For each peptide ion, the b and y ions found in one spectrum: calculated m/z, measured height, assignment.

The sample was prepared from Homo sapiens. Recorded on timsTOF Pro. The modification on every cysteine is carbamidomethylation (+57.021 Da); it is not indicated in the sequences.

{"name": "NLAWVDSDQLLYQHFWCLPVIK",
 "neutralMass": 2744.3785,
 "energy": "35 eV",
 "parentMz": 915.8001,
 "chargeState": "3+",
 "msms": {"228.134": [79, "b2"], "260.197": [13, "y2"], "299.171": [100, "b3"], "456.318": [9, "y4"], "458.260": [23, "y7^2+"], "485.251": [53, "b4"], "584.319": [60, "b5"], "664.353": [27, "y10^2+"], "699.346": [10, "b6"], "745.884": [46, "y11^2+"], "802.426": [75, "y12^2+"], "915.512": [28, "y7"], "1024.027": [11, "y16^2+"], "1029.464": [10, "b9"], "1062.580": [25, "y8"], "1081.541": [60, "y17^2+"], "1131.075": [91, "y18^2+"], "1145.541": [23, "b18^2+"], "1194.068": [10, "b19^2+"], "1224.115": [86, "y19^2+"], "1255.632": [9, "b11"], "1259.633": [59, "y20^2+"], "1327.698": [67, "y10"]}}

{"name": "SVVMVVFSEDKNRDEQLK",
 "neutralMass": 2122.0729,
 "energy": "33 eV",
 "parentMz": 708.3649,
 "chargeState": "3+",
 "msms": {"286.176": [94, "b3"], "417.217": [22, "b4"], "515.786": [43, "y8^2+"], "516.285": [28, "b5"], "517.298": [33, "y4"], "573.299": [39, "y9^2+"], "615.353": [35, "b6"], "637.820": [16, "y10^2+"], "681.336": [18, "y11^2+"], "754.871": [53, "y12^2+"], "762.422": [28, "b7"], "788.426": [7, "y6"], "804.405": [83, "y13^2+"], "849.454": [14, "b8"], "853.939": [100, "y14^2+"], "868.420": [34, "b15^2+"], "919.459": [64, "y15^2+"], "968.993": [87, "y16^2+"], "1030.564": [7, "y8"]}}

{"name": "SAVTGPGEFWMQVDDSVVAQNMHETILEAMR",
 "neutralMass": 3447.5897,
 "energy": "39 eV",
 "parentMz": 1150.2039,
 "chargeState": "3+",
 "msms": {"359.193": [66, "b4"], "416.214": [100, "b5"], "570.288": [26, "b7"], "672.824": [68, "y11^2+"], "699.331": [98, "b8"], "772.371": [12, "y13^2+"], "833.455": [50, "y7"], "846.399": [11, "b9"], "1029.983": [33, "y18^2+"], "1032.479": [28, "b10"], "1143.546": [60, "y20^2+"], "1209.067": [11, "y21^2+"], "1375.640": [57, "y23^2+"], "1468.672": [30, "y25^2+"]}}

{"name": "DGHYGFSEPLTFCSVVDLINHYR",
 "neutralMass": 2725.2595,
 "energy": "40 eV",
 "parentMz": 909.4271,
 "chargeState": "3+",
 "msms": {"310.115": [31, "b3"], "338.182": [39, "y2"], "382.654": [86, "b7^2+"], "447.175": [94, "b8^2+"], "475.241": [56, "y3"], "495.701": [57, "b9^2+"], "515.277": [82, "y8^2+"], "530.199": [48, "b5"], "564.812": [70, "y9^2+"], "589.284": [58, "y4"], "602.767": [73, "b11^2+"], "608.328": [61, "y10^2+"], "677.268": [48, "b6"], "688.343": [68, "y11^2+"], "702.368": [35, "y5"], "756.317": [64, "b13^2+"], "761.877": [100, "y12^2+"], "764.300": [36, "b7"], "799.833": [13, "b14^2+"], "812.401": [61, "y13^2+"], "815.452": [27, "y6"], "849.367": [79, "b15^2+"], "893.342": [60, "b8"], "917.469": [52, "y15^2+"], "930.479": [29, "y7"], "956.415": [31, "b17^2+"], "1012.957": [14, "b18^2+"], "1025.507": [64, "y17^2+"], "1029.548": [44, "y8"], "1099.041": [16, "y18^2+"], "1103.479": [64, "b10"], "1127.552": [32, "y19^2+"], "1209.083": [53, "y20^2+"], "1215.648": [69, "y10"], "1375.679": [13, "y11"]}}

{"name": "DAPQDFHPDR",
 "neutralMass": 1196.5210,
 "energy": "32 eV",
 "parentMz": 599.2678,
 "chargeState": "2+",
 "msms": {"290.146": [44, "y2"], "387.199": [100, "y3"], "412.183": [28, "b4"], "524.258": [87, "y4"], "527.210": [26, "b5"], "671.326": [83, "y5"], "786.353": [53, "y6"], "914.411": [64, "y7"], "1011.464": [27, "y8"]}}

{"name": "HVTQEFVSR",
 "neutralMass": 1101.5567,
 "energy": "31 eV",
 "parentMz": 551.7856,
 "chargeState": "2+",
 "msms": {"237.135": [27, "b2"], "338.182": [34, "b3"], "508.288": [39, "y4"], "595.283": [16, "b5"], "637.330": [37, "y5"], "742.352": [27, "b6"], "765.389": [20, "y6"], "841.420": [11, "b7"], "866.437": [100, "y7"], "928.452": [4, "b8"], "965.505": [41, "y8"]}}

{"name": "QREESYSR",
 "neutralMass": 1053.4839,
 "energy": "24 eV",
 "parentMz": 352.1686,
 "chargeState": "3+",
 "msms": {"262.151": [63, "y2"], "414.210": [24, "b3"], "425.214": [76, "y3"], "512.246": [46, "y4"], "543.252": [96, "b4"], "630.284": [100, "b5"], "641.289": [85, "y5"]}}

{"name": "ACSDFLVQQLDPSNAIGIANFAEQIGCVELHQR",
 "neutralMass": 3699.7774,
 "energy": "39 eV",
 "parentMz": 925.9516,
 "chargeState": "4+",
 "msms": {"694.286": [53, "b6"], "793.355": [61, "b7"], "886.431": [45, "y15^2+"], "971.484": [43, "y17^2+"], "998.484": [100, "y8"], "1028.026": [24, "y18^2+"]}}